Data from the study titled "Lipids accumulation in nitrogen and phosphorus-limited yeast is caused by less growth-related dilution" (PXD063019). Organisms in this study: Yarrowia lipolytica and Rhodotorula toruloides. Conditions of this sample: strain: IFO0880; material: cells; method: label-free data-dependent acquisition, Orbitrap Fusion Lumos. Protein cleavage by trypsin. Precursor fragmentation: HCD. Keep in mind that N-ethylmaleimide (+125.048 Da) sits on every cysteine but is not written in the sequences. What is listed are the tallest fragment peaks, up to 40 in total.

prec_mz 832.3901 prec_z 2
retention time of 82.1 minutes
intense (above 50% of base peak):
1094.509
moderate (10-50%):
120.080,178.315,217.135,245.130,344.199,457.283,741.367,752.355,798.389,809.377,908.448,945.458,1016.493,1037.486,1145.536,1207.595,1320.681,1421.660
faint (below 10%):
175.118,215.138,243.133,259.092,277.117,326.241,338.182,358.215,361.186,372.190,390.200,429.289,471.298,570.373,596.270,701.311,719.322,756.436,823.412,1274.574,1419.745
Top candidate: ELFEEAFGPPWGER (prob. 99%)
Modified residues: none; Monoisotopic mass: 1662.7678 Da; Error: -1.3 ppm; Bonds covered: 9 of 13; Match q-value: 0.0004; Neutral mass: 1662.766 Da; Stretches of unproven order: E1-L2, P9-W11, G12-E13
Fragment annotation:
175.118 y1
361.186 y3
741.367 y6
798.389 y7
945.458 y8
1016.493 y9
1145.536 y10
1274.574 y11
1421.660 y12
243.133 b2
390.200 b3
719.322 b6
372.190 b3-H2O
701.311 b6-H2O
215.138 a2
120.080 imm F